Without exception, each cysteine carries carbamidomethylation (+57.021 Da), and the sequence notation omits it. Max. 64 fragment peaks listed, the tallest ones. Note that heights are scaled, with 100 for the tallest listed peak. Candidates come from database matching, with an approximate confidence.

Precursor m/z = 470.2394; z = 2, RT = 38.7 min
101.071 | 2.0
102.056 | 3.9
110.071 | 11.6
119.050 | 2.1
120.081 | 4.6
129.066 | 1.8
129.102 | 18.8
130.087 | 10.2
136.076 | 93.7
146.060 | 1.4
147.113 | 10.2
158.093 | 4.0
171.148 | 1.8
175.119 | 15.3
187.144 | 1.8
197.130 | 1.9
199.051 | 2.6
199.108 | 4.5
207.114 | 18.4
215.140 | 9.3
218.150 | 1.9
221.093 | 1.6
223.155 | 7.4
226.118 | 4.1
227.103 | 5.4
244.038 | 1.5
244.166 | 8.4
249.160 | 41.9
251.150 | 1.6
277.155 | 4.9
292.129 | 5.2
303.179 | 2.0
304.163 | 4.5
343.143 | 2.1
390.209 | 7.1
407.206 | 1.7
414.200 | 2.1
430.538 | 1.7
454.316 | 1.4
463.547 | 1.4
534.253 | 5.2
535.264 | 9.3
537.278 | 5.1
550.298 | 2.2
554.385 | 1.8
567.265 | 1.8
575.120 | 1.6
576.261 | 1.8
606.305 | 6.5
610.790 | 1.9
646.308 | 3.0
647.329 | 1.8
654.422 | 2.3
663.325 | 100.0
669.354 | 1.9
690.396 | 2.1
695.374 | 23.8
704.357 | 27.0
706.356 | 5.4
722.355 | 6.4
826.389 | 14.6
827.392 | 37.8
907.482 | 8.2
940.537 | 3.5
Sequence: LYGAQTMR (almost certain, 99%)
Cleavages seen: 6 of 7
Neutral mass: 938.464 Da
Peak annotations: 175.119 (y1); 407.206 (y3); 535.264 (y4); 606.305 (y5); 663.325 (y6); 826.389 (y7); 277.155 (b2); 158.093 (y1-NH3); 249.160 (a2); 129.066 (int(GA)); 221.093 (int(YG)); 292.129 (int(YGA)); 101.071 (Imm-Q); 136.076 (Imm-Y)

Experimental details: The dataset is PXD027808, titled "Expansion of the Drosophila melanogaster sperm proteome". Taxonomy: Drosophila melanogaster. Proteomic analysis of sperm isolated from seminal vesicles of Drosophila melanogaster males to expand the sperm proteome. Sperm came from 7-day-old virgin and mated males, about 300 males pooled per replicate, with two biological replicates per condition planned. Sample conditions: strain: w1118; material: sperm from seminal vesicles; time: 7 days old; medium: cornmeal medium. The peptides come from proteins digested with trypsin. Acquired on Q Exactive.